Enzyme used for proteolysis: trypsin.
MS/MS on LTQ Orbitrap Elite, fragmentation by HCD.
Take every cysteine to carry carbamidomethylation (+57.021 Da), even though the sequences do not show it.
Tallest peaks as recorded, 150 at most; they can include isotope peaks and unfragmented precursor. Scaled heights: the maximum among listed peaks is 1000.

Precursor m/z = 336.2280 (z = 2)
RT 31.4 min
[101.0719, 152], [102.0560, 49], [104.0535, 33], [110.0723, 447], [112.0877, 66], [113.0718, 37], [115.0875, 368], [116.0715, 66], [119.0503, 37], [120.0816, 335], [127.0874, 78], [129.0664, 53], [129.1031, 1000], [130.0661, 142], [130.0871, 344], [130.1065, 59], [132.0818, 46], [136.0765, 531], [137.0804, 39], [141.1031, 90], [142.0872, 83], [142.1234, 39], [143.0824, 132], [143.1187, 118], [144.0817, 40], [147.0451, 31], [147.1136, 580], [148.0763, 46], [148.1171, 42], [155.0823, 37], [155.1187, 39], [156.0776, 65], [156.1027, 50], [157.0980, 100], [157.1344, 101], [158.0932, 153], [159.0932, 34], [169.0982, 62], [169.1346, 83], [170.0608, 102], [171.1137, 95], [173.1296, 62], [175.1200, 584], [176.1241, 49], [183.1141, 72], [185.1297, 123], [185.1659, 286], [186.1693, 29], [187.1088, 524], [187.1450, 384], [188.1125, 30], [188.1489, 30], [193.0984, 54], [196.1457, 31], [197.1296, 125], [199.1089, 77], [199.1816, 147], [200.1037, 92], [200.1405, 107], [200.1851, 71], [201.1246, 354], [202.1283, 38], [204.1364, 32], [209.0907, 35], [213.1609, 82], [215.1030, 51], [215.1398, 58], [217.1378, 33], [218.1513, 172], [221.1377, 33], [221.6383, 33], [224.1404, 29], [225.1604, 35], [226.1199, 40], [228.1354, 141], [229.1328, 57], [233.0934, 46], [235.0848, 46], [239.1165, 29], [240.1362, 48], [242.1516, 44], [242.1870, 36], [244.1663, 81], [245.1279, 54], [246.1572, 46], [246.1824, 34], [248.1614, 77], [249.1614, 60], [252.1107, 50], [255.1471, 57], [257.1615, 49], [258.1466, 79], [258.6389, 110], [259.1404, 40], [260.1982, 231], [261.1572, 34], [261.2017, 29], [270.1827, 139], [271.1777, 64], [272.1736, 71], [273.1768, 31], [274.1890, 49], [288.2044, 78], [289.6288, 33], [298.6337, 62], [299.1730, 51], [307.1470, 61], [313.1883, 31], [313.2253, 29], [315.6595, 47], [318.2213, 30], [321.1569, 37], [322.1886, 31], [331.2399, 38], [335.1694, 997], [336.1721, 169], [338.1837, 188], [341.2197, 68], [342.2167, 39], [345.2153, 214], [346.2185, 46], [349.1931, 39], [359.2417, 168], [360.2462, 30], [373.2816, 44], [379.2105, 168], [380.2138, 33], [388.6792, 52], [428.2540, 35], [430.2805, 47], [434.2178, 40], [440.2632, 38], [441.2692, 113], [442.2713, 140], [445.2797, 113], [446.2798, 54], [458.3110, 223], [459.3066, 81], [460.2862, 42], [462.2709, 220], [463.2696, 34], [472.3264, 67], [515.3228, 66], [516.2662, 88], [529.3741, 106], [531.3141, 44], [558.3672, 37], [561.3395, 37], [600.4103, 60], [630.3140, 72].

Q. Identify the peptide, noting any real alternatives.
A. AAGVILK (0.98)

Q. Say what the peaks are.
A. 115.09 [a2] | 129.10 [y1-H2O] | 130.09 [y1-NH3] | 130.11 [y1-H2O 13C] | 143.08 [b2] | 147.11 [y1] | 148.12 [y1 13C] | 200.10 [b3] | 242.19 [y2-H2O] | 260.20 [y2] | 261.20 [y2 13C] | 271.18 [a4] | 299.17 [b4] | 373.28 [y3] | 529.37 [y5] | 600.41 [y6]

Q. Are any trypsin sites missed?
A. None present.

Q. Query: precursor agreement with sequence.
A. The computed m/z is 336.2262; the error is therefore +5.5 ppm.